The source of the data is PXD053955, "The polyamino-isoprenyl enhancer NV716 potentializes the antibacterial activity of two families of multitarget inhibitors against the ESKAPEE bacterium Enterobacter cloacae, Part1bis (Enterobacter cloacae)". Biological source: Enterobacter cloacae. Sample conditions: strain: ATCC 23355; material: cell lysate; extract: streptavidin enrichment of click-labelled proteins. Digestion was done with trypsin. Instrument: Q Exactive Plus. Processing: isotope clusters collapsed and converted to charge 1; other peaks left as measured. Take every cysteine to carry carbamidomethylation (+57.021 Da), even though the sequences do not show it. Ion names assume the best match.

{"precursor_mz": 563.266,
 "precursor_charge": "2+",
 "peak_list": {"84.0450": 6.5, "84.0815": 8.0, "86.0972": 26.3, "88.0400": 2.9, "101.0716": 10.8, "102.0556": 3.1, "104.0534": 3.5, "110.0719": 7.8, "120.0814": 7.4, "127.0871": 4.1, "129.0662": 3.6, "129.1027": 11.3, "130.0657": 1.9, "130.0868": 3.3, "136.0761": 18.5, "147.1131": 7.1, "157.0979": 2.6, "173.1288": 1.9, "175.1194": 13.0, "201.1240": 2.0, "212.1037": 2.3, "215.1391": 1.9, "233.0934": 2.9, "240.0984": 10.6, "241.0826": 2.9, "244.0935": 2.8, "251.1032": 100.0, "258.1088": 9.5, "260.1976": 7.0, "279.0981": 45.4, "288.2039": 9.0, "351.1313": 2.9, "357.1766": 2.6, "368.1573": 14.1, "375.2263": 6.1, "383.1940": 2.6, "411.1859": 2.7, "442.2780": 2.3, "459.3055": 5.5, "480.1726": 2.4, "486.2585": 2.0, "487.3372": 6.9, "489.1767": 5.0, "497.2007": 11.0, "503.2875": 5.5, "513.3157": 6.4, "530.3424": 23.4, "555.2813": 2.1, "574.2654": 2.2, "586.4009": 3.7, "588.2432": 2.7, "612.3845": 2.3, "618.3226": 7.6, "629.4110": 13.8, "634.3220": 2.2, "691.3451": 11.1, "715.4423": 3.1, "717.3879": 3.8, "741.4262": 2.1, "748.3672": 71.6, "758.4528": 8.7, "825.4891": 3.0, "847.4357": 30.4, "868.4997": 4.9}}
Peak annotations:
84.0450  imm Q-NH3
84.0815  imm K-NH3
86.0972  imm L/I
88.0400  a1
101.0716  imm Q
104.0534  imm M
129.1027  y1-H2O
130.0868  y1-NH3
136.0761  imm Y
147.1131  y1
157.0979  internal VG
244.0935  internal QD
251.1032  a2
260.1976  y2
279.0981  b2
357.1766  internal QDL
375.2263  y3
486.2585  y4-NH3
503.2875  y4
634.3220  y5
691.3451  y6
748.3672  y7
847.4357  y8
Likeliest peptide: DYVGGMQDLK (confidence 0.99)
Mods: none; Calculated mass: 1124.5172 Da; Share of listed intensity explained: 63%; Bonds covered: 8 of 9; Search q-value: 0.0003; Order not shown by the fragments: D1-Y2